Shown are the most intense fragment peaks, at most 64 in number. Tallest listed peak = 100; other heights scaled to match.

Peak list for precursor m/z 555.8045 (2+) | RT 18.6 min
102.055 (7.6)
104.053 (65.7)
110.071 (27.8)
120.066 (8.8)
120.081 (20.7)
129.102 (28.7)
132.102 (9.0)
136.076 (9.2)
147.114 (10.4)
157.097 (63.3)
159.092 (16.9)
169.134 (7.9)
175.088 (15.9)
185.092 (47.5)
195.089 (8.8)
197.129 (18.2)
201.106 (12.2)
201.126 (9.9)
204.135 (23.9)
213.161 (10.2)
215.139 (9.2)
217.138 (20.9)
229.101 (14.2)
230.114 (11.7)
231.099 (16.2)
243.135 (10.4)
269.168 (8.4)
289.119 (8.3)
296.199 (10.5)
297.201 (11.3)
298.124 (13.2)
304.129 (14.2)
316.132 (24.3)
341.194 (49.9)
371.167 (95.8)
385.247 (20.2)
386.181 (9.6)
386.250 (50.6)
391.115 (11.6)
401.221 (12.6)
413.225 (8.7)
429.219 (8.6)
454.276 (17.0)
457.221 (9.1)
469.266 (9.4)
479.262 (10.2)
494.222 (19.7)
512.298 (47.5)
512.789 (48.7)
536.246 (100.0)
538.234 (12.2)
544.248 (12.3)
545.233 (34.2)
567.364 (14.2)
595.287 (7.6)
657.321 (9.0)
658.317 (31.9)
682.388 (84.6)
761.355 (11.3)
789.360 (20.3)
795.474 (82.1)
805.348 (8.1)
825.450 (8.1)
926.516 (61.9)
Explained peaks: 682.388 is y6; 795.474 is y7; 104.053 is imm(M); 157.097 is a2; 926.516 is y8; 341.194 is y3; 185.092 is b2; 129.102 is y1-H2O; 110.071 is imm(H); 316.132 is b3; 204.135 is y2; 454.276 is y4; 229.101 is internal-PM; 567.364 is y5; 298.124 is b3-H2O; 401.221 is a4; 544.248 is b5; 201.106 is internal-PM-CO; 147.114 is y1; 479.262 is internal-DIIH; 657.321 is b6; 195.089 is internal-HG; 429.219 is b4
Interpretation: SPMIDIIHGK - very high, 99%
PTMs: none
Molecular formula: C49H83N13O14S
Error: +3.7 ppm
Matched intensity: 46%
Backbone bonds with an ion: 8 of 9
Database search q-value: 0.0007
Measured neutral mass: 1109.594 Da
Order not shown by the fragments: S1-P2

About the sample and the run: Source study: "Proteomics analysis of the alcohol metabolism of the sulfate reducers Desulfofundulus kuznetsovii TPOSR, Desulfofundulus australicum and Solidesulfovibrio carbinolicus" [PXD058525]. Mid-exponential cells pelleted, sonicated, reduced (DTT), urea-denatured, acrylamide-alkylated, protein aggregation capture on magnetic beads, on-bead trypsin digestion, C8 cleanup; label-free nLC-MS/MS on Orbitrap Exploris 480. Conditions of this sample: organism: Desulfofundulus kuznetsovii; strain: TPOSR; material: cells; genotype: wild type; treatment: electron donor: butanol; dose: 5 mM; medium: sulfate basal medium with cobalt and vitamin B12; time: mid-exponential phase; setting: 55 °C. Protein digestion was performed with trypsin. The fragmentation method was HCD, and the measurements were made on Orbitrap Exploris 480.